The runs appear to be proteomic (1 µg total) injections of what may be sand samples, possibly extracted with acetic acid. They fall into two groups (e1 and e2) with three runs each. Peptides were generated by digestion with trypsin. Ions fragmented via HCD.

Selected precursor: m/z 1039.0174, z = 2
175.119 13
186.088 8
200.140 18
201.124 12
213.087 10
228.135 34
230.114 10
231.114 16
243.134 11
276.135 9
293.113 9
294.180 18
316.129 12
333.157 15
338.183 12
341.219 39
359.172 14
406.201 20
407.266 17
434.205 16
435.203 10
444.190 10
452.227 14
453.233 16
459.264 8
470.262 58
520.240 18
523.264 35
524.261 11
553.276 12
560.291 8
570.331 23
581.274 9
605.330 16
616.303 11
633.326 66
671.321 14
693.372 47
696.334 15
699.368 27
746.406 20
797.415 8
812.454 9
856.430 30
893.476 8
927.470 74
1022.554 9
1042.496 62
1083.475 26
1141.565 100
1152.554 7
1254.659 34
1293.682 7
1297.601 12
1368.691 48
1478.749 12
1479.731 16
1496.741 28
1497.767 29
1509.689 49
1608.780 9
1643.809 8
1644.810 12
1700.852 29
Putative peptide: FTQGFQNIVDAYGIANYR, 0.99
PTMs: none | Chemical formula: C95H137N25O28 | Precursor mass error: +6.6 ppm
Labelled peaks: 175.119 y1, 186.088 int. QG, 200.140 int. NI-CO, 228.135 int. NI, 230.114 int. TQ, 231.114 b2-H2O, 276.135 int. FQ, 333.157 int. QGF, 338.183 y2, 359.172 b3-H2O, 434.205 b4, 435.203 y3-NH3, 452.227 y3, 523.264 y4, 553.276 a5, 581.274 b5, 693.372 y6, 856.430 y7, 927.470 y8, 1042.496 y9, 1141.565 y10, 1254.659 y11, 1368.691 y12, 1478.749 y13-H2O, 1479.731 y13-NH3, 1496.741 y13, 1608.780 b15-NH3, 1643.809 y14, 1644.810 y14 isotope, 1700.852 y15